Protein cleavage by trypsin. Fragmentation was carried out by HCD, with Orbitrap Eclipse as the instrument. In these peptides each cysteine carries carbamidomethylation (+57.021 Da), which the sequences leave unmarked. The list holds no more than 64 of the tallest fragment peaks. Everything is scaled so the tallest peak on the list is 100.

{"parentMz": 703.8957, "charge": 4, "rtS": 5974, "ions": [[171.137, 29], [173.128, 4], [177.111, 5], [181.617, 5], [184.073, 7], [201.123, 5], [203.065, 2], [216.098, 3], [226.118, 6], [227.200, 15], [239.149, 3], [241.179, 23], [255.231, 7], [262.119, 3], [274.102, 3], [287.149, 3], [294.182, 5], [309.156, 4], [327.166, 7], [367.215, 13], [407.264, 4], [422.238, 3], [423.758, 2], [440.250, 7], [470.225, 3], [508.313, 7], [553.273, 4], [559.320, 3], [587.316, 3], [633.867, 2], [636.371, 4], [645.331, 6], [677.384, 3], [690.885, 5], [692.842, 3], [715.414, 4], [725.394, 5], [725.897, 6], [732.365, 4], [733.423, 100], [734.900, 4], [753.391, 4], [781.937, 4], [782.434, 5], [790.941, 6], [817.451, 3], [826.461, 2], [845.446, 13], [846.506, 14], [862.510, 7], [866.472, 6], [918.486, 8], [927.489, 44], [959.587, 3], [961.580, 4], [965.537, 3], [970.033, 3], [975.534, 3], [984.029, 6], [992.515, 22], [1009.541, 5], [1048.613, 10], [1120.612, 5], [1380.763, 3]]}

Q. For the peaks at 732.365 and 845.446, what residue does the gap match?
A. The distance between the peaks is 113.081, which fits the residue mass of leucine or isoleucine (L/I), 113.084.

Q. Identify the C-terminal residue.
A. It is lysine (K).

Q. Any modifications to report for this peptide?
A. Nope.

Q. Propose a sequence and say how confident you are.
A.
1. NTSRSVSLFKFISLASDLLPQTLFK (confident)

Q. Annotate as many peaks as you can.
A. 733.423 is y6+ | 927.489 is b17++ | 992.515 is b9+ | 846.506 is y7+ | 845.446 is b8+ | 367.215 is y6++ | 918.486 is b17-H2O++ | 508.313 is y4+ | 440.250 is internal LPQT | 327.166 is internal PQT | 645.331 is b6+ | 226.118 is internal PQ | 984.029 is b18++ | 725.897 is b13-H2O++ M+1 | 790.941 is b14++ | 690.885 is b12++ | 725.394 is b13-H2O++ | 1120.612 is b10+ | 201.123 is internal SL | 782.434 is b14-NH3++ | 294.182 is y2+ | 173.128 is internal SL-CO | 309.156 is internal PQT-H2O | 781.937 is b14-H2O++ | 407.264 is y3+ | 636.371 is y5+ | 715.414 is y6-H2O+ | 732.365 is b7+ | 1380.763 is b12+ | 817.451 is b15-H2O++ | 587.316 is internal PQTLF | 959.587 is y8+ | 274.102 is internal ASD | 216.098 is b2+ | 826.461 is b15++ | 423.758 is y7++ | 203.065 is internal SD